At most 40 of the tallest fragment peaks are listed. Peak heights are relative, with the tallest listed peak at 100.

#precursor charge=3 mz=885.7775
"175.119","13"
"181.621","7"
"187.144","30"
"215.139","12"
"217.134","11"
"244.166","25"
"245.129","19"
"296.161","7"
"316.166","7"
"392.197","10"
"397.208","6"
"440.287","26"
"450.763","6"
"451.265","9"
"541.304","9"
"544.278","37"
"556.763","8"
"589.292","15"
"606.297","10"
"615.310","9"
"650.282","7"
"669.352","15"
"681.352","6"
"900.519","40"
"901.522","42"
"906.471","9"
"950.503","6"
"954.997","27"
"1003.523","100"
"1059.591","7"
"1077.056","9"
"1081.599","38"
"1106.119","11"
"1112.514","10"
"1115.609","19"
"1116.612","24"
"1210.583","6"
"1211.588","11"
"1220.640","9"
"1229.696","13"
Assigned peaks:
- y1 +R, 175.119
- y5, 615.310
- y8 +HVV, 950.503
- y15 2+, 906.471
- y16 2+ +P, 954.997
- y17 2+ +P, 1003.523
- y18 2+ +F, 1077.056
- b5, 650.282
- PFF internal, 392.197
Assignment: EEPFFPPPEEFVFIHVVPVEDR
ID confidence: 0.90
Monoisotopic mass: 2654.3057 Da
Error: +1.9 ppm
Share of listed intensity explained: 28%
Bonds covered: 7 of 21

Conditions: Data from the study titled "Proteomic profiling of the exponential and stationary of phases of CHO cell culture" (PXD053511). The sample comes from Cricetulus griseus. Sample conditions: strain: CHO-K1GS (non-antibody producing); material: cell pellet; medium: CD FortiCHO with 4 mM L-glutamine; treatment: cycloheximide before harvest; dose: 100 µg/ml for 5 min; time: 96 h (exponential phase). Enzyme used for proteolysis: trypsin. Recorded with HCD fragmentation (instrument: Orbitrap Eclipse).